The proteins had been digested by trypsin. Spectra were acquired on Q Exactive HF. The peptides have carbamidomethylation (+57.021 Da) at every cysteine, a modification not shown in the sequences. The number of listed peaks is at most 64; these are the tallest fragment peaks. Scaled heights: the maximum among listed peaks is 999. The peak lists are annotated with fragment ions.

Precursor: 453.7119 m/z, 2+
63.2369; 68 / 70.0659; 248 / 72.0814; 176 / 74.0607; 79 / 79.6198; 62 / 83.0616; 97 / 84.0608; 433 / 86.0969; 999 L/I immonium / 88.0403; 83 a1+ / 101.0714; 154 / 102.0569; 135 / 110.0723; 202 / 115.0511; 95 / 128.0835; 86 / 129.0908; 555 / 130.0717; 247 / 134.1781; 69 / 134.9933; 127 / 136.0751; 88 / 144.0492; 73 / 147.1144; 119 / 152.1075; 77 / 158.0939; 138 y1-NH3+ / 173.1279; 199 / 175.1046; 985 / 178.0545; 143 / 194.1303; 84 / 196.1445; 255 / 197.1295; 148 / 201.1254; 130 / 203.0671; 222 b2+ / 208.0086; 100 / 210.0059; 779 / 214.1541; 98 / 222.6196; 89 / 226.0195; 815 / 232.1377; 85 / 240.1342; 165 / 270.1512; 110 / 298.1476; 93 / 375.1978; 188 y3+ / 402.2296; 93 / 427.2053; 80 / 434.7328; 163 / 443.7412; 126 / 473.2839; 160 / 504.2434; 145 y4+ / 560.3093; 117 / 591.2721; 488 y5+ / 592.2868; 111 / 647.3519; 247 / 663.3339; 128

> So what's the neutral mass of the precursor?
The calculation (m/z − 1.00728) × 2 returns 905.409 Da.

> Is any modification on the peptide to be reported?
No.

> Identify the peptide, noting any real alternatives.
DSLSEAER (95%)

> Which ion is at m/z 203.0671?
Ion: b2+. m/z: 203.0671. Corresponds to the first 2 residues (DS), charge 1+.

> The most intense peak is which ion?
m/z: 86.0969 | Ion: L/I immonium | Description: the immonium ion of leucine or isoleucine

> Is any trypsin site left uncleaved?
Zero missed sites.

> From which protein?
Pneumococcal histidine triad protein D (phtD, A0A0H2ZP82, Streptococcus pneumoniae), residues 569 to 576 (other genes whose proteins hold it: 1).